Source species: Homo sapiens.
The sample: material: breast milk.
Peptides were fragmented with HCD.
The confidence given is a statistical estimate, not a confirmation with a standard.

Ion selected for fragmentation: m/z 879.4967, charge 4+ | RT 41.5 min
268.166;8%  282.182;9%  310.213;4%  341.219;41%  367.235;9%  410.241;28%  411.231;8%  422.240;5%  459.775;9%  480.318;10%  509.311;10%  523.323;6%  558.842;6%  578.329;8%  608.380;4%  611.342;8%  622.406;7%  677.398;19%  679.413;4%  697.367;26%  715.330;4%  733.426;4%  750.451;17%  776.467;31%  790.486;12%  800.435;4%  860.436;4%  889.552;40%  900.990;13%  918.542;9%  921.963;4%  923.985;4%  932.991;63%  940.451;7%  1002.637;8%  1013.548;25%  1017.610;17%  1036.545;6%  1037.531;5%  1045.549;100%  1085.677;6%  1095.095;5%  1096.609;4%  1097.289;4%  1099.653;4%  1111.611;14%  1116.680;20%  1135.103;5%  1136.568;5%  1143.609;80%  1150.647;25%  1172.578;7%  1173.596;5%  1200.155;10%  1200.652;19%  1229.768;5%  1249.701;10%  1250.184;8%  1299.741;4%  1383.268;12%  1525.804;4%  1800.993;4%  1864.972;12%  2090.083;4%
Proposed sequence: NILPLAQPAVVLPVPQPEIM(ox)EVPKAKDTVYTK
How sure: fairly confident
Matched intensity: 72%; Cleavages seen: 12 of 31; Observed mass: 3513.958 Da
Identified fragments: internal-PAV = 268.166 | internal-PLA = 282.182 | internal-VLP = 310.213 | b3 = 341.219 | internal-PAVV = 367.235 | internal-PLAQ = 410.241 | internal-PVPQ = 422.240 | internal-PAVVL = 480.318 | internal-PLAQPA = 578.329 | y5 = 611.342 | y18^3 = 697.367 | internal-PEIM(ox)EV = 715.330 | b7-17 = 733.426 | b7 = 750.451 | y21^3 = 800.435 | y16-64^2 = 900.990 | b9 = 918.542 | y16-18^2 = 923.985 | y16^2 = 932.991 | y18-64^2 = 1013.548 | b10 = 1017.610 | y18-18^2 = 1036.545 | y18^2 = 1045.549 | y30^3 = 1096.609 | b11-17 = 1099.653 | y20-64^2 = 1111.611 | b11 = 1116.680 | y20-17^2 = 1135.103 | y20^2 = 1143.609 | y10 = 1150.647 | y21^2 = 1200.155 | y21^2+i = 1200.652 | b12 = 1229.768 | y25^2 = 1383.268 | y13 = 1525.804 | y16 = 1864.972 | y18 = 2090.083